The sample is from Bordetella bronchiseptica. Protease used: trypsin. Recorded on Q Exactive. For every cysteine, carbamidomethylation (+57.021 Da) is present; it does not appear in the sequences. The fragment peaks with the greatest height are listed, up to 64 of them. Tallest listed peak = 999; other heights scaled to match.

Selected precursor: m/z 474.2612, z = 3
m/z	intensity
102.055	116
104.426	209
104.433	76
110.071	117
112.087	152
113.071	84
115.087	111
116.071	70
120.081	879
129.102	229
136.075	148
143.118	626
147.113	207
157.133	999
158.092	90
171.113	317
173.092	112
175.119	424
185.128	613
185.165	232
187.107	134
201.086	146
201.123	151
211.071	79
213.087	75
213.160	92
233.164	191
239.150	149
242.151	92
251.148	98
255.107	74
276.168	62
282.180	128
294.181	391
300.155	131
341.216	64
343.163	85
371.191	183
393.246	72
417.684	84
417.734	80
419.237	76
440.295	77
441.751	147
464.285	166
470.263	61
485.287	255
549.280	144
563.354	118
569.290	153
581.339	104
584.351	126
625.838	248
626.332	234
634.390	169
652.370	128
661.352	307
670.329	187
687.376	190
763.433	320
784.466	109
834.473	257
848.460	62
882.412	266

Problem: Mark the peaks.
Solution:
  120.081 F immonium
  143.118 a2
  175.119 y1
  171.113 b2
  661.352 y11++
  882.412 y7
  625.838 y10++
  670.329 y5
  569.290 y9++
  112.087 R-NH3 immonium
  136.075 Y immonium
  158.092 y1-NH3
  440.295 AIVR internal

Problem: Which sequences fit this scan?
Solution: VAIVRPDYFANR 99%
Probable co-eluting peptide: LAEAVAVFK [z=2] - y1 147.113, b2 185.128, y2 294.181, y3 393.246, y4 464.285, y5 563.354, y6 634.390, y7 763.433, y8 834.473